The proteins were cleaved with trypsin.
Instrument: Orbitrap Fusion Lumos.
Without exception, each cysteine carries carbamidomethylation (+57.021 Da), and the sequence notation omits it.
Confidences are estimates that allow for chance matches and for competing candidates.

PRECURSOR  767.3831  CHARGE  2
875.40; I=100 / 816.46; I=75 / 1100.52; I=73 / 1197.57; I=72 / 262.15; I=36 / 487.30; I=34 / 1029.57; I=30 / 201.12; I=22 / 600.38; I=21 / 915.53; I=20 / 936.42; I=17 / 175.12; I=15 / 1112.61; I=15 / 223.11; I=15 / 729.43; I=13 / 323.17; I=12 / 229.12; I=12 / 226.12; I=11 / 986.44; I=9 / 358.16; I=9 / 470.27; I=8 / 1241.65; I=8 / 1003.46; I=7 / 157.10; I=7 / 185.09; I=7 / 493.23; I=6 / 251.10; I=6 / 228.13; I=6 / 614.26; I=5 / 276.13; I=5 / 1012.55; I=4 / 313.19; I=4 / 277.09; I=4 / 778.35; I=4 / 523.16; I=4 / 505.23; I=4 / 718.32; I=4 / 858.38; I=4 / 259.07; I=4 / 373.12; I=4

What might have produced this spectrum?
DLEM[Oxidation]NVSELPSKR
Estimated confidence: 99%

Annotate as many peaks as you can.
175.12: y1, 487.30: y4, 600.38: y5, 729.43: y6, 816.46: y7, 915.53: y8, 1029.57: y9, 229.12: b2, 358.16: b3, 470.27: y4-NH3, 1012.55: y9-NH3, 1112.61: y10-CH4SO, 1241.65: y11-CH4SO, 201.12: a2, 313.19: internal PSK

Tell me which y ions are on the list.
y1, y4, y5, y6, y7, y8 and y9.

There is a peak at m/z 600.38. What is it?
Peak m/z 600.38 -> y5: the last 5 residues (LPSKR), charge 1+.

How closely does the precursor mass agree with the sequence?
The m/z calculates to 767.3825, so the error is +0.8 ppm.

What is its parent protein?
Uncharacterized protein (g.38964, A0A1B6H1K1, Cuerna arida), residues 270 to 282; the same sequence is also encoded elsewhere (other genes: 1).